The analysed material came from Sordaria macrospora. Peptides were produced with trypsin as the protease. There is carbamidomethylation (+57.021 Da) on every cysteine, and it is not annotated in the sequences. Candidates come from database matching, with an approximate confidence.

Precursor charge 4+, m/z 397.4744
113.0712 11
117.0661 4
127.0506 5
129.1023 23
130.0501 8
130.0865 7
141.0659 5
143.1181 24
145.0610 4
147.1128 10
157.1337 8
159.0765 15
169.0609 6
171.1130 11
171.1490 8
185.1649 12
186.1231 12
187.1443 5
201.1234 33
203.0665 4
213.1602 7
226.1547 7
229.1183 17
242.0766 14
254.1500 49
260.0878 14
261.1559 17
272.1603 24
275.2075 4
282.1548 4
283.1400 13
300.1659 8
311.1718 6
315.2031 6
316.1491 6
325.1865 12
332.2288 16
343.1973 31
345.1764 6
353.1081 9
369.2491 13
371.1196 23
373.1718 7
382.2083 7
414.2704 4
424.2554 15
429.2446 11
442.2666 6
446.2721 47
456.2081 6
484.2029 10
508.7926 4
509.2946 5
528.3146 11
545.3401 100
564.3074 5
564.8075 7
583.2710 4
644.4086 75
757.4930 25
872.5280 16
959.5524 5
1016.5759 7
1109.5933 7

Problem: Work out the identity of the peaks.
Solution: [(147.11, "y1+ +K"), (275.21, "y2+ +K"), (332.23, "y3+ +G"), (446.27, "y4+ +N"), (545.34, "y5+ +V"), (644.41, "y6+ +V"), (757.49, "y7+ +L"), (872.53, "y8+ +D"), (959.55, "y9+ +S"), (1016.58, "y10+ +G"), (508.79, "y10++"), (159.08, "b2+ +GT"), (272.16, "b3+ +I"), (343.20, "b4+ +A"), (442.27, "b5+ +V"), (129.10, "y1-H2O+"), (130.09, "y1-NH3+"), (315.20, "y3-NH3+"), (429.24, "y4-NH3+"), (528.31, "y5-NH3+"), (564.31, "y11-H2O++"), (141.07, "b2-H2O+"), (254.15, "b3-H2O+"), (325.19, "b4-H2O+"), (424.26, "b5-H2O+"), (414.27, "a5+"), (117.07, "int(GS-CO)"), (127.05, "int(GS-H2O)"), (143.12, "int(AV-CO)"), (145.06, "int(GS)"), (171.11, "int(AV)"), (185.16, "int(LV-CO)"), (186.12, "int(GK)"), (201.12, "int(VE-CO)"), (203.07, "int(SD)"), (213.16, "int(LV)"), (229.12, "int(VE)"), (242.08, "int(GSD-H2O)"), (260.09, "int(GSD)"), (300.17, "int(NGK)"), (316.15, "int(SDL)"), (373.17, "int(VEGS)")]

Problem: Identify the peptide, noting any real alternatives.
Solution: GTIAVEGSDLVVNGKK (prob. 99%)

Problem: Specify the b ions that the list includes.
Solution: b2, b3, b4 and b5.

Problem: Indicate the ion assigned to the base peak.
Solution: mz=545.3401; ion=y5+; description=the last 5 residues (VNGKK), charge 1+